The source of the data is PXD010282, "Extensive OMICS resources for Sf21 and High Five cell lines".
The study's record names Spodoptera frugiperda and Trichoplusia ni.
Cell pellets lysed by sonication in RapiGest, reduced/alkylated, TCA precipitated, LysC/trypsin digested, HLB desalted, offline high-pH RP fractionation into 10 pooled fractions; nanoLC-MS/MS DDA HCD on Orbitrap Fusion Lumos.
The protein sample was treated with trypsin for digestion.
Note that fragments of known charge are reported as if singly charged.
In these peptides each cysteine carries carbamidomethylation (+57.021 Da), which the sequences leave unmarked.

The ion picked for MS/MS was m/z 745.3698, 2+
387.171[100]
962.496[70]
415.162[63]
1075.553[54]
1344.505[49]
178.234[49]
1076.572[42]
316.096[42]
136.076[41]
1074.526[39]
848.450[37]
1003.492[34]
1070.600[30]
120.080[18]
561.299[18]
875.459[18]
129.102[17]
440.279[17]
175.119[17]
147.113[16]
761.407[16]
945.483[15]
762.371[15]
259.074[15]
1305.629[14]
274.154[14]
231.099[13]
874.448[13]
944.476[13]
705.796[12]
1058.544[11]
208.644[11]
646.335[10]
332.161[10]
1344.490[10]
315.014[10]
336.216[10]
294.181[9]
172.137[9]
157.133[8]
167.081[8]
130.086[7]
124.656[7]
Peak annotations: 175.12 = y1+ +R | 561.30 = y5+ | 761.41 = y7+ +SI | 848.45 = y8+ +S | 962.50 = y9+ +N | 1075.55 = y10+ +L | 259.07 = b2+ +[-17.0265]-QM[+15.9949] | 316.10 = b3+ +G | 415.16 = b4+ +V | 944.48 = y9-H2O+ | 1058.54 = y10-NH3+ | 387.17 = a4+ | 945.48 = y9-H2O+ 13C
Assignment: [-17.0265]-QM[+15.9949]GVLNSSIGSLER [high]
Calculated monoisotopic mass: 1488.7242 Da
Error: +0.5 ppm
Share of listed intensity explained: 46%
Bond coverage: 8 of 13
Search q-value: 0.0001